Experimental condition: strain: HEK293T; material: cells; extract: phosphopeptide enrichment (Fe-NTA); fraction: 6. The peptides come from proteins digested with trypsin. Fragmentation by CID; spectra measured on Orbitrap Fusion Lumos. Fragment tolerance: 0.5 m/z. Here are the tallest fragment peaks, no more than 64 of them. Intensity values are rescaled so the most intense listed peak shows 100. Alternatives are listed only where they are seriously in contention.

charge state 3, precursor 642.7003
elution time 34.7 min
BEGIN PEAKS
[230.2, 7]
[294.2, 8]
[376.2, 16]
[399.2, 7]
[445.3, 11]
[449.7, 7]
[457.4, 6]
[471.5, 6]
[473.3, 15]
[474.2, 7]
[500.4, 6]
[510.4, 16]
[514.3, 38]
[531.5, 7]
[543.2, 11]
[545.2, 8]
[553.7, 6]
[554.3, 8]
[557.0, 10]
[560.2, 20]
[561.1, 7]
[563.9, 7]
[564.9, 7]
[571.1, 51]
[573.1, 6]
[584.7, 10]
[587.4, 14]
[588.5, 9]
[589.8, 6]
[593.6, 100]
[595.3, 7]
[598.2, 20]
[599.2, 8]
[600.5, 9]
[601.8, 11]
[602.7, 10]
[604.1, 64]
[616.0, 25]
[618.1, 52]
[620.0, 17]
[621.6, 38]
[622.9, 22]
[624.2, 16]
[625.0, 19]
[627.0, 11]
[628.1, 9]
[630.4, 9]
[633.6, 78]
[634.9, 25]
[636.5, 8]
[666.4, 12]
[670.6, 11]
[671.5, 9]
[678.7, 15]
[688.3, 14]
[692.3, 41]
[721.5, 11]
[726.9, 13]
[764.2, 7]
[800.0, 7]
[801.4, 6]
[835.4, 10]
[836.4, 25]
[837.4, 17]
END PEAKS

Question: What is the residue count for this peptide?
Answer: 10 residues long.

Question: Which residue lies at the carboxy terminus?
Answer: Lysine, K.

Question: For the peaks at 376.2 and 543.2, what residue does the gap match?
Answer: The step is 167.0; serine (S) with phosphorylation has residue mass 167.0 and matches it.

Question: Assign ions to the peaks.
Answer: y1 = 376.2, y2 = 543.2, y9^2 = 670.6, b1 = 587.4, b1^2 = 294.2, b5^2 = 514.3, b6^2 = 571.1, b8^2 = 692.3, y2-H3PO4 = 445.3, y3-H3PO4 = 560.2, y4-H3PO4 = 688.3, y5-H3PO4 = 801.4, b2-H2O = 666.4, b9-H3PO4^2 = 726.9, y8^2 or y9-H3PO4^2 = 621.6, y3-H3PO4 isotope = 561.1

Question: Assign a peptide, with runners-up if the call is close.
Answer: [TMT6plex]-K[TMT6plex]PITEIQDS[Phospho]K[TMT6plex]
Confidence in the match: firm

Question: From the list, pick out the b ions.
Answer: b1, b5, b6 and b8.

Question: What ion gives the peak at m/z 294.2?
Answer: The m/z 294.2 peak is b1^2, meaning the first residue (K), charge 2+.